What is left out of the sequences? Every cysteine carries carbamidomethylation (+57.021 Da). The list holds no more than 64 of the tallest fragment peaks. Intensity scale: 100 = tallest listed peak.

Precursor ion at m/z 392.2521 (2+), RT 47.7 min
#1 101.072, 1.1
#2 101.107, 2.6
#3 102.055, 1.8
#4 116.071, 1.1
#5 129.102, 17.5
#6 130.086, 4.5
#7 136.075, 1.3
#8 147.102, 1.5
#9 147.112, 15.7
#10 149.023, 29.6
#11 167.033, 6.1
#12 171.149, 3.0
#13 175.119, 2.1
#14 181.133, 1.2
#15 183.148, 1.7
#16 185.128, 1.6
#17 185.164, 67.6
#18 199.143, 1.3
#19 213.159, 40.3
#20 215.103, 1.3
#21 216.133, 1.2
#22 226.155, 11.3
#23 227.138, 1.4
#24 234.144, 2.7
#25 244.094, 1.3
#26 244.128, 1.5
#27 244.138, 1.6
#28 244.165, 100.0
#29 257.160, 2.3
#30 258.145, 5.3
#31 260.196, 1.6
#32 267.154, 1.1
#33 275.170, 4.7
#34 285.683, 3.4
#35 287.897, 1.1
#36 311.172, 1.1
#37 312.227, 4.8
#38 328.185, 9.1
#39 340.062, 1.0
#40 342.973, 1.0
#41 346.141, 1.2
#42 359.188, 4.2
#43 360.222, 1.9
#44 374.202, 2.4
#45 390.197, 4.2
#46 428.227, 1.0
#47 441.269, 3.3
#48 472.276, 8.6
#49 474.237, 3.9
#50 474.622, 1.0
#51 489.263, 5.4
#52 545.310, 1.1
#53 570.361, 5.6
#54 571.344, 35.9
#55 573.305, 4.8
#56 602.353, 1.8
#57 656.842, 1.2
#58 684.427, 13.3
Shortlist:
- VLVLDPK - confident
Modifications: none; Calculated mass: 782.4902 Da; Mass error: -0.7 ppm; Share of listed intensity explained: 74%; Measured neutral mass: 782.490 Da
Annotated peaks:
y1	147.112
y2	244.165
y3	359.188
y4	472.276
y5	571.344
y6	684.427
b2	213.159
b3	312.227
y1-H2O	129.102
y1-NH3	130.086
y2-H2O	226.155
y2-NH3	227.138
a2	185.164
int(VLD)	328.185
int(LVLD)	441.269
imm(K)	101.107

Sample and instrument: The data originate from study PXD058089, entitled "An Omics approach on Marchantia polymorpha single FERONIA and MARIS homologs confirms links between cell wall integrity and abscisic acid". The sample was obtained from Marchantia polymorpha. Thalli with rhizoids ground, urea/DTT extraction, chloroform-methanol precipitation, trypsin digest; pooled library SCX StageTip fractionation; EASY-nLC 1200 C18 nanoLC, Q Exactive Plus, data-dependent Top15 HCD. The sample: run type: fraction series; material: thallus with rhizoids; pooled conditions: Tak-1, Tak-2, Mpfer-1, Mpmri-1; extract: strong cation exchange fractionation; fraction: SCX fraction 6. Digestion enzyme: trypsin. MS instrument: Q Exactive Plus | fragmentation: HCD.